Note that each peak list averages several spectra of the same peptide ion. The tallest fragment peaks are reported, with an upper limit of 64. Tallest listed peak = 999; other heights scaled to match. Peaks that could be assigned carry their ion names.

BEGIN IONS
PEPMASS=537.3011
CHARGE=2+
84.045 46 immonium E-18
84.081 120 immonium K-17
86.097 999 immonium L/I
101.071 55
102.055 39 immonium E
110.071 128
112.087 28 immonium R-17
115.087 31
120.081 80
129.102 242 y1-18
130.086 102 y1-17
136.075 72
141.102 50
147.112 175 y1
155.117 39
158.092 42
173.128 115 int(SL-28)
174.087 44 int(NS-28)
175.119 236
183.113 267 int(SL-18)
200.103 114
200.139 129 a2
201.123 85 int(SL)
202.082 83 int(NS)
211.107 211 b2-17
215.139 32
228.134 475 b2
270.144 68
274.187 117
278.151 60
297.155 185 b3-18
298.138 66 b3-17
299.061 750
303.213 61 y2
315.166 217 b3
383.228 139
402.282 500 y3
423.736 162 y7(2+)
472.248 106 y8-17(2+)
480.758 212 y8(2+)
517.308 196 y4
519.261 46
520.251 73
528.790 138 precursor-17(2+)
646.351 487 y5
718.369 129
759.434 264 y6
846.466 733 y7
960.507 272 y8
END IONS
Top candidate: LNSLEDVRK (99%)
PTMs: none; Formula: C45H80N14O16; Theoretical neutral mass: 1072.5877 Da; Matched intensity: 75%; Source protein: Catalase HPII (katE, P21179); Protein's organism: Escherichia coli

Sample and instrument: The sample material stems from Escherichia coli. Fragmentation used: HCD.